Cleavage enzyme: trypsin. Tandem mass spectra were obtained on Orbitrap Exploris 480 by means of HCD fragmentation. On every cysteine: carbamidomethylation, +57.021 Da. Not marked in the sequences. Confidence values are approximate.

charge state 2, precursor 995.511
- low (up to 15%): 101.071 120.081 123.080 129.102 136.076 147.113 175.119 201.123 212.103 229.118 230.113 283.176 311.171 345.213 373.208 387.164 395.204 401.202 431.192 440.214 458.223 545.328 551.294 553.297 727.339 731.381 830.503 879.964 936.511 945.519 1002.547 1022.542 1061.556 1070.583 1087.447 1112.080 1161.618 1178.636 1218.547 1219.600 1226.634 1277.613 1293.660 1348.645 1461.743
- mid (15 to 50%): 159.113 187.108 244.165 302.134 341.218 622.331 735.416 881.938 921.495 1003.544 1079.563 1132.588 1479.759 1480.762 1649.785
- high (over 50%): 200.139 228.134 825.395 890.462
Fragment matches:
* 147.113 = y1 +K
* 244.165 = y2 +P
* 345.213 = y3 +T
* 545.328 = y5 +LS
* 830.503 = y8 +ATI
* 945.519 = y9 +D
* 1219.600 = y11 +NC
* 1348.645 = y12 +E
* 1649.785 = y15 +PGF
* 825.395 = y15 2+
* 881.938 = y16 2+ +I
* 228.134 = b2 +NI
* 341.218 = b3 +I
* 129.102 = y1-H2O
* 200.139 = a2
* 201.123 = internal LS
* 401.202 = internal DATI
* 431.192 = internal PGFE
* 120.081 = immonium F
Likeliest peptide: NIIPGFENCDATILSTPK
Assignment confidence: 90%
Calculated monoisotopic mass: 1988.9877 Da
Cleavages seen: 10 of 17
Measured neutral mass: 1989.007 Da